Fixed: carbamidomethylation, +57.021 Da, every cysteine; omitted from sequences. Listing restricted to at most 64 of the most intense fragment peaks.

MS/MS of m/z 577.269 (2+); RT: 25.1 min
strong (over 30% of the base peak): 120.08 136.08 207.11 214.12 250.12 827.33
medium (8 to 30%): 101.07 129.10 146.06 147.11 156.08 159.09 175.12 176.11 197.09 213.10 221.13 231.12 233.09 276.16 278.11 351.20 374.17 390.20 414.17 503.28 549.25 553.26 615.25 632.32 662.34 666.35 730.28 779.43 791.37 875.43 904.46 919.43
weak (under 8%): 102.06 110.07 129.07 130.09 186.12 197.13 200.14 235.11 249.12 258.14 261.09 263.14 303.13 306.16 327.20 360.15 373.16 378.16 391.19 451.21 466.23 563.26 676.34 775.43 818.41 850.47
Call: SFQDLQEMR (prob. 0.95)
Mods: none | Formula: C48H76N14O17S | Bonds covered: 6 of 8 | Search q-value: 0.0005 | Order not shown by the fragments: S1-F2, Q6-E7
Matched peaks:
* 175.12 = y1 +R
* 306.16 = y2 +M
* 563.26 = y4 +QE
* 676.34 = y5 +L
* 791.37 = y6 +D
* 919.43 = y7 +Q
* 235.11 = b2 +SF
* 451.21 = y7-H2O++
* 207.11 = a2
* 101.07 = immonium Q
* 102.06 = immonium E
* 120.08 = immonium F
Further peaks fit a co-eluting peptide: NYGWEINEK (2+), giving y1 147.11, y2 276.16, b2 278.11, y3 390.20, y4 503.28, y5 632.32, y6 818.41, y7 875.43

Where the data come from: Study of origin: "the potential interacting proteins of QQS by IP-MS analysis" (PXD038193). The sample analysed here came from Arabidopsis thaliana. Experimental condition: material: anthers; time: flower stage 12-15; genotype: wild type; extract: anti-FLAG immunoprecipitation. The digestion used trypsin. The instrument was LTQ, and the fragmentation method was HCD.